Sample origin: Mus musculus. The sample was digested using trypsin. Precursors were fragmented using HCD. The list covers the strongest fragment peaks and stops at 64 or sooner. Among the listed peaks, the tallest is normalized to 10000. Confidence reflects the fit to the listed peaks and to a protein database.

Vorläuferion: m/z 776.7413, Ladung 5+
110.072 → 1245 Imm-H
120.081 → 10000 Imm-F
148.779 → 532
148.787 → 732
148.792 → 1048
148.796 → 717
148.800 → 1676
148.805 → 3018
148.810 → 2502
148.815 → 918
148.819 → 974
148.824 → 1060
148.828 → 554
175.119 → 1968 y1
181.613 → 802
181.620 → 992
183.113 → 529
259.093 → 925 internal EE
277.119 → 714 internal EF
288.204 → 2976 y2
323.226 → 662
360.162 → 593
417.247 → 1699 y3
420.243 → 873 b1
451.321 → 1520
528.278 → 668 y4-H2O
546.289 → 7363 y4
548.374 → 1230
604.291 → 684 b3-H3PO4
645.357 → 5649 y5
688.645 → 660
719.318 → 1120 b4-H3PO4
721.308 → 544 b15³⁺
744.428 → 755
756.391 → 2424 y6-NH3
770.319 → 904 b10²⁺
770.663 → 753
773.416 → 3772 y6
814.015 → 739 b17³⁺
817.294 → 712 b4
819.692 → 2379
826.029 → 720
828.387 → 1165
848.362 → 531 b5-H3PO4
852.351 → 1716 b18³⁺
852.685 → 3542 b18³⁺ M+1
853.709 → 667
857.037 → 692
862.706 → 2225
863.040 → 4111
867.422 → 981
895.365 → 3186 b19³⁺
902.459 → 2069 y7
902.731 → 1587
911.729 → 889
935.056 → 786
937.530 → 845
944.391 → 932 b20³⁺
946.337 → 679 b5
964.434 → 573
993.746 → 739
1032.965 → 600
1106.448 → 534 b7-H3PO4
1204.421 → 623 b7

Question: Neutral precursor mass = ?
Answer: 3878.670 Da; that is (m/z − 1.00728) times 5.

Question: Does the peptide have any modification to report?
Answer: Yes, it bears a TMTpro tag on the N-terminus and phosphorylation on S2.

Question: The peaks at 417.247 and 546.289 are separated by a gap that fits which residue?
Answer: Observed difference: 129.042. Matching residue: glutamate (E). Residue mass: 129.043.

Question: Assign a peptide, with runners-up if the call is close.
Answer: [+304.2071]-DS[+79.9663]DDEEEVVHVDRDHFMDEFFEQVEEIR [99%]